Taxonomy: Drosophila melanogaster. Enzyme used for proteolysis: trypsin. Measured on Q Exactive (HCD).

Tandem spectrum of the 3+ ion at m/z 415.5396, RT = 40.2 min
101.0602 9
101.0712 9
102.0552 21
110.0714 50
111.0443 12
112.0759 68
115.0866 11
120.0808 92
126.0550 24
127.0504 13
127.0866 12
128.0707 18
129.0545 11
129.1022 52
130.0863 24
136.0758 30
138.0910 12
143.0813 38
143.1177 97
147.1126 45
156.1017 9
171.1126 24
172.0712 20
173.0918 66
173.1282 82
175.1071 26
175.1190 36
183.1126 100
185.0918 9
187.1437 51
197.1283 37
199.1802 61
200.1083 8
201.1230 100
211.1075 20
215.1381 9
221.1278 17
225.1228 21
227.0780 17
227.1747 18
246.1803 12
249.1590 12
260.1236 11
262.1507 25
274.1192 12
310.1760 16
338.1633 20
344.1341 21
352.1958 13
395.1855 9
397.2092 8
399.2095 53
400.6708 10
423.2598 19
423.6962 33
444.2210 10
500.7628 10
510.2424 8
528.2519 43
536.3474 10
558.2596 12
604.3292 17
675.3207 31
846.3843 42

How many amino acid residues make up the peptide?
It contains 11 residues.

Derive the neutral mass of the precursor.
1243.597 Da, calculated as (m/z − 1.00728) × 3.

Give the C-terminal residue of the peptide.
That is arginine (R).

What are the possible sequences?
EVGLGNFEHSR
Assignment confidence: confident

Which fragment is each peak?
y1 at 175.1190 | y2 at 262.1507 | y3 at 399.2095 | y3^2 at 200.1083 | y4 at 528.2519 | y5 at 675.3207 | y5^2 at 338.1633 | y6^2 at 395.1855 | y7^2 at 423.6962 | y4-H2O at 510.2424 | b2-H2O at 211.1075 | a1 at 102.0552 | a2 at 201.1230 | immonium H at 110.0714 | immonium F at 120.0808

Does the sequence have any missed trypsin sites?
The peptide contains none.

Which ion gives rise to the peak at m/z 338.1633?
The peak at m/z 338.1633 is y5^2: the last 5 residues (FEHSR), charge 2+.

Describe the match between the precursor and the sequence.
Error in ppm: +1.9 (calculated m/z 415.5388).

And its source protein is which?
Cyclin-dependent kinase 12 (Cdk12, Q9VP22), residues 378 to 388.